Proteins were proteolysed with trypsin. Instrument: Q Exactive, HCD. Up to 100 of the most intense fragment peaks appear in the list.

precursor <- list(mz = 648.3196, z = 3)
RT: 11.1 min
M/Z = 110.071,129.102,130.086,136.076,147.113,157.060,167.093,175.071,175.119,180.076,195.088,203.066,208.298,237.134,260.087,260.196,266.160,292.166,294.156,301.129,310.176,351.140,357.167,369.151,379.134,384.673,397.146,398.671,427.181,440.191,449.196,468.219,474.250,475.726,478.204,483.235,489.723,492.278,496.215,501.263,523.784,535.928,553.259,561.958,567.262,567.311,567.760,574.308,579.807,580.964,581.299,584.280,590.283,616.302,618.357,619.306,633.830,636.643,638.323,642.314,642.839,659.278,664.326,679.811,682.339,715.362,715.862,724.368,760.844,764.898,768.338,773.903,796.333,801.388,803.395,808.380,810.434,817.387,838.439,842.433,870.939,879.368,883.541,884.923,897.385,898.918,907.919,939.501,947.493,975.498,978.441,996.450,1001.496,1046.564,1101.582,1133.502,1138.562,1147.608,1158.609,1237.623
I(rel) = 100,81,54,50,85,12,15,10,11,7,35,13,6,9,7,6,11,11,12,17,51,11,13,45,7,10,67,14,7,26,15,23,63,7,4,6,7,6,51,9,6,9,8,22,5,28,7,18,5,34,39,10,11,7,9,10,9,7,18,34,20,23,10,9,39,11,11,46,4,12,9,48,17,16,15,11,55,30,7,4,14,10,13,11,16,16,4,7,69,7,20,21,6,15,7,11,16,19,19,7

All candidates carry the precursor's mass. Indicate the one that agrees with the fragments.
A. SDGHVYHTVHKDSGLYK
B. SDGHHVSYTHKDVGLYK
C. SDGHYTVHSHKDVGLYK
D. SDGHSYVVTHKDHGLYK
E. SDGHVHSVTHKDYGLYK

A, which is SDGHVYHTVHKDSGLYK. Matching the b and y ions to the spectrum gives 31 for A, 11 for B, 15 for C, 11 for D and 13 for E.

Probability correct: 99%
Peak annotations:
imm H	110.071
y1-H2O	129.102
y1-NH3	130.086
imm Y	136.076
y1	147.113
GH-CO internal	167.093
a2	175.071
GH internal	195.088
b2	203.066
HV internal	237.134
b3	260.087
HK internal	266.160
y2-H2O	292.166
GHV internal	294.156
YH internal	301.129
y2	310.176
a4	369.151
b4-H2O	379.134
b4	397.146
b7++	398.671
b8-H2O++	440.191
b8++	449.196
a5	468.219
y8++	474.250
b5-H2O	478.204
b9-H2O++	489.723
b5	496.215
y9++	523.784
y14+++	561.958
b10++	567.262
y5	567.311
b10++ M+1	567.760
y10++	574.308
y15+++	580.964
y15+++ M+1	581.299
y16+++	619.306
y11-H2O++	633.830
p-H2O+++	642.314
y11++	642.839
b6	659.278
y6-H2O	664.326
b12-H2O++	679.811
y6	682.339
y12-H2O++	715.362
y12-NH3++	715.862
y12++	724.368
b14++	760.844
y13-H2O++	764.898
a7	768.338
y13++	773.903
b7	796.333
b15-H2O++	808.380
y7	810.434
b15++	817.387
y14++	842.433
y15++	870.939
b8-H2O	879.368
b8	897.385
b16++	898.918
y8	947.493
b9-H2O	978.441
b9	996.450
y9	1046.564
b10	1133.502
y10	1147.608